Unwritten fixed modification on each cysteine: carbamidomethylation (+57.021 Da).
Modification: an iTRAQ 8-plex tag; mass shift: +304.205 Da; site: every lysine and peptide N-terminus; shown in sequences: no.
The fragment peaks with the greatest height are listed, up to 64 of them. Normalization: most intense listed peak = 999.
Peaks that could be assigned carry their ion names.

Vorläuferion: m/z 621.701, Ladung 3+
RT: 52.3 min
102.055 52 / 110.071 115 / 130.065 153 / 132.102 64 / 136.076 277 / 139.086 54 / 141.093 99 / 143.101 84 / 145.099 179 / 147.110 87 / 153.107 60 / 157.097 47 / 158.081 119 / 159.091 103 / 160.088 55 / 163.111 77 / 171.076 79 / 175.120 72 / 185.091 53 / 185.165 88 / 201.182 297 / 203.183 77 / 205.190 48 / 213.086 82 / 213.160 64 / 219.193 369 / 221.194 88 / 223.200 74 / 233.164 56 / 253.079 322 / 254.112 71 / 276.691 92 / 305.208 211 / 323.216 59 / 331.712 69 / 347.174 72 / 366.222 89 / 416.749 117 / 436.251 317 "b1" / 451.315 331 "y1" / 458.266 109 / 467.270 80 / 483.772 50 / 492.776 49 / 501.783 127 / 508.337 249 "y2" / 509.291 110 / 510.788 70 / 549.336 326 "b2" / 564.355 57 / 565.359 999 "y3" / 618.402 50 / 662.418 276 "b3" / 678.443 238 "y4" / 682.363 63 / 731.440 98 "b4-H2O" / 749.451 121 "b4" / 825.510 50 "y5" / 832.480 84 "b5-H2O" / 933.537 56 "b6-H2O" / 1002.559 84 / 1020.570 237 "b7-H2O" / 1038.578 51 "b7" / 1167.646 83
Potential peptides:
* MILSTTSFLGGK (confidence 99%)
Monoisotopic mass: 1862.0797 Da
Explained intensity: 40%
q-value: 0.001
Stretches of unproven order: T5-S7

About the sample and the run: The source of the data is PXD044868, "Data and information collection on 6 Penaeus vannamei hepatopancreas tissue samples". This one is from Penaeus vannamei. Enzyme used for proteolysis: trypsin. Spectra were acquired on Q Exactive HF.